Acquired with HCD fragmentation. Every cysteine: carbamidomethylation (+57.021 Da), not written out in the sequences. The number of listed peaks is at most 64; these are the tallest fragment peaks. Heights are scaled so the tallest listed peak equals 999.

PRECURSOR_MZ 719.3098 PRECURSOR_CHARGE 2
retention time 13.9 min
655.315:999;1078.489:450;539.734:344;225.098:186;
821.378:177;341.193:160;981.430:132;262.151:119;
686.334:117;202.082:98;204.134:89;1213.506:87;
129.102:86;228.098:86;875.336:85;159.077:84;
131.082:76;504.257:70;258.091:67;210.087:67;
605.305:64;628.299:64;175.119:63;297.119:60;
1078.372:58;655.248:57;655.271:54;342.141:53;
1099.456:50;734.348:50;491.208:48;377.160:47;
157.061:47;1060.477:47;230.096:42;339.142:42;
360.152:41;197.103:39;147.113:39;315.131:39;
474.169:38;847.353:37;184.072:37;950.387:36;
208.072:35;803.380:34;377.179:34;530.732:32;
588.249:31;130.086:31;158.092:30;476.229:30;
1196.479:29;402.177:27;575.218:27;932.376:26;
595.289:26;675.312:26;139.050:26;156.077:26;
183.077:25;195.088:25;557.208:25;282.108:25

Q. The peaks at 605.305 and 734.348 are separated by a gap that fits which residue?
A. Measured gap 129.043 versus residue mass 129.043: a match to glutamate (E).

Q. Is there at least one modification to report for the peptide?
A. None.

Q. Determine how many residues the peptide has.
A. The peptide is 13 residues long.

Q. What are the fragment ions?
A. {"y1 +K": 147.113, "y2 +G": 204.134, "y3 +H": 341.193, "y4 +Y": 504.257, "y5 +T": 605.305, "y6 +E": 734.348, "y7 +S": 821.378, "y8 2+ +C": 491.208, "y9 2+ +P": 539.734, "b2 +AS": 159.077, "b4 +SN": 360.152, "y1-H2O": 129.102, "y1-NH3": 130.086, "y9-H2O 2+": 530.732, "y10-NH3 2+": 588.249, "b3-H2O": 228.098, "b4-H2O": 342.141, "a2": 131.082, "int TYH": 402.177, "int PCSE": 474.169}

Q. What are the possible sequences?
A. ASSNPCSETYHGK 99%

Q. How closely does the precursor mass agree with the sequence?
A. Theoretical m/z = 719.3068, thus error = +4.2 ppm.